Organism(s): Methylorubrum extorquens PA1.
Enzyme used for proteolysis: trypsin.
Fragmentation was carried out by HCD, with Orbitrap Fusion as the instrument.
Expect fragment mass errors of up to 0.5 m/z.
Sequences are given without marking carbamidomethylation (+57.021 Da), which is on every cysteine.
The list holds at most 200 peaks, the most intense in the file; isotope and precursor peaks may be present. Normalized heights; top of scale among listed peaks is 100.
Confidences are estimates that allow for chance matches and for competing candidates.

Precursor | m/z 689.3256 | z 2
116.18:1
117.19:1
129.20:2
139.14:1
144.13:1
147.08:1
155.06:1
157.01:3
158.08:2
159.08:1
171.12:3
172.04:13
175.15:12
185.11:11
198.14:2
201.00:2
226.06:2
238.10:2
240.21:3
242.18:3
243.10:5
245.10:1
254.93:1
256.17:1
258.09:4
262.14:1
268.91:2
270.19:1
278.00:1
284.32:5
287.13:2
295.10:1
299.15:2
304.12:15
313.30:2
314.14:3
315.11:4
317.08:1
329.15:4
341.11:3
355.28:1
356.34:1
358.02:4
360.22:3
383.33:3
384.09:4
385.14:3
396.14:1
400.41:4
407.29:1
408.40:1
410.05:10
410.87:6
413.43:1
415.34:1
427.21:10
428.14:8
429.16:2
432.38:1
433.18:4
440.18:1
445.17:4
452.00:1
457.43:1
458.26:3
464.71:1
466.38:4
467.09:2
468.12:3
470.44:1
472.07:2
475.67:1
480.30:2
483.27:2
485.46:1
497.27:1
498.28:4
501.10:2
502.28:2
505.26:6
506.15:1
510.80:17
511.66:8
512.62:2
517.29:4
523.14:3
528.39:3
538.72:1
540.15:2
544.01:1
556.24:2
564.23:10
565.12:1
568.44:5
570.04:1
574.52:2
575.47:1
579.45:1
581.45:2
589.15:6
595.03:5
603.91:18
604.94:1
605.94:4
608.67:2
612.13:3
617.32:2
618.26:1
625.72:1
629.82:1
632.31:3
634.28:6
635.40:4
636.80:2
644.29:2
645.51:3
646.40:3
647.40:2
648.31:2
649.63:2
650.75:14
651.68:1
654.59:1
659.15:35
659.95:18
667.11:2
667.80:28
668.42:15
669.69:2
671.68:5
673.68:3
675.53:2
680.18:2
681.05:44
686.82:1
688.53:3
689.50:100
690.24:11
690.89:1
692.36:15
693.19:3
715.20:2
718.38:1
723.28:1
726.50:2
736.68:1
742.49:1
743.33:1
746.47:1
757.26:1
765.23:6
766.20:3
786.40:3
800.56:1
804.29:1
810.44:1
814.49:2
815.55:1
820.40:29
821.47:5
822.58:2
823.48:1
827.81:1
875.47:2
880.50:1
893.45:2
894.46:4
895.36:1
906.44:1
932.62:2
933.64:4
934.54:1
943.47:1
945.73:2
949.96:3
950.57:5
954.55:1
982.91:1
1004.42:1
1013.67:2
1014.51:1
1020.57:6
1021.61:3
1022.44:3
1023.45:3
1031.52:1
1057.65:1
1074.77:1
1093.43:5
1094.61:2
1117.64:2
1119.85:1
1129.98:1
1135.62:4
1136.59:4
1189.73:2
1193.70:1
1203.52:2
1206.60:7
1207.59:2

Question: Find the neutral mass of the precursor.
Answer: Take the m/z, subtract 1.00728, multiply what remains by 2, and you get 1376.637 Da.

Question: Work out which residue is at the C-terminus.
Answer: R (arginine).

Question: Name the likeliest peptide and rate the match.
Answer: [Carbamyl]-QADSIKQMEER, 90%

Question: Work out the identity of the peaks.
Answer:
  144.13 a1
  172.04 b1
  175.15 y1
  226.06 b2-NH3
  243.10 b2
  304.12 y2
  341.11 b3-NH3
  358.02 b3
  427.21 b4-H2O
  433.18 y3
  445.17 b4
  510.80 y8++
  564.23 y4
  565.12 y4 isotope
  568.44 y9++
  603.91 y10++
  668.42 b6-H2O
  692.36 y5
  693.19 y5 isotope
  814.49 b7
  820.40 y6
  821.47 y6 isotope
  933.64 y7
  934.54 y7 isotope
  1020.57 y8
  1021.61 y8 isotope
  1135.62 y9
  1136.59 y9 isotope
  1203.52 b10
  1206.60 y10
  1207.59 y10 isotope

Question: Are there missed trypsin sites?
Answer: 1, located after K6.

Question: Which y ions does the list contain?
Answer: y1, y2, y3, y4, y5, y6, y7, y8, y9 and y10.

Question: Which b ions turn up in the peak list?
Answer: b1, b2, b3, b4, b7 and b10.

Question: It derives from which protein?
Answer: Methanol dehydrogenase [cytochrome c] subunit 2 (mxaI, A0A2N9AL61), residues 62 to 72 (shared; other genes: 1).